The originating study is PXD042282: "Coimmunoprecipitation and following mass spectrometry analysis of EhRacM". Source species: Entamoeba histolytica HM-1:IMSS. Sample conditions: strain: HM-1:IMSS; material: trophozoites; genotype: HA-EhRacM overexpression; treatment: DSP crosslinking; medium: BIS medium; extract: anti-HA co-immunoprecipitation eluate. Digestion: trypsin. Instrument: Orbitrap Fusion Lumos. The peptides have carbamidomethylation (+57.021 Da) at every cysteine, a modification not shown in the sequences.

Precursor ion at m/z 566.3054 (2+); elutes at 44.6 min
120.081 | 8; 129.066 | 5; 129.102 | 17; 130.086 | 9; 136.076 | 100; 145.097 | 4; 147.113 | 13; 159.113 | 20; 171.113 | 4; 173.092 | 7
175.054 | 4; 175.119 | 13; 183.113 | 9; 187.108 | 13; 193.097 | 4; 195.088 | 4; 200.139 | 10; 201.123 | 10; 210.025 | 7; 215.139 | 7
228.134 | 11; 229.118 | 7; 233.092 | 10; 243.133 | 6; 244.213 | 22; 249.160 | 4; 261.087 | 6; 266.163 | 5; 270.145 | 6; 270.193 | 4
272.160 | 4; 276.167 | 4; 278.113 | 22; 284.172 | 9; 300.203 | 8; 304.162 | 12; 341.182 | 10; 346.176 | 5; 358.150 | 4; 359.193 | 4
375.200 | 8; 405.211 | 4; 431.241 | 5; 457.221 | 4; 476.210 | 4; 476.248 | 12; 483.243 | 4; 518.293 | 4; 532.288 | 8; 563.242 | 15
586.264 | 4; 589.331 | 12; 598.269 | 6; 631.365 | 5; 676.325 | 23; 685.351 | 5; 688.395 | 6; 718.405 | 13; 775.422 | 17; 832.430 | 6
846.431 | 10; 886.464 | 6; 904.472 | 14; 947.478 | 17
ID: GAVESVLTGNGK
Posterior probability: 0.99
Could also be: none
Mods: none
Chemical formula: C47H82N14O18
Calculated monoisotopic mass: 1130.5932 Da
Intensity explained: 24%
From protein: Twinfilin (EHI_186770, C4LVP4)
Species: Entamoeba histolytica
Precursor neutral mass: 1130.596 Da
Annotation: 147.11: y1 +K; 375.20: y4 +GNG; 476.25: y5 +T; 589.33: y6 +L; 688.40: y7 +V; 775.42: y8 +S; 904.47: y9 +E; 129.07: b2 +GA; 228.13: b3 +V; 129.10: y1-H2O; 130.09: y1-NH3; 187.11: y2-NH3; 886.46: y9-H2O; 200.14: a3; 272.16: int. LTG
Apparently also in the isolation window: SVTAVLSGDER (2+), giving 175.12: y1; 304.16: y2; 359.19: b4; 476.21: y4; 563.24: y5; 676.33: y6; 846.43: y8; 947.48: y9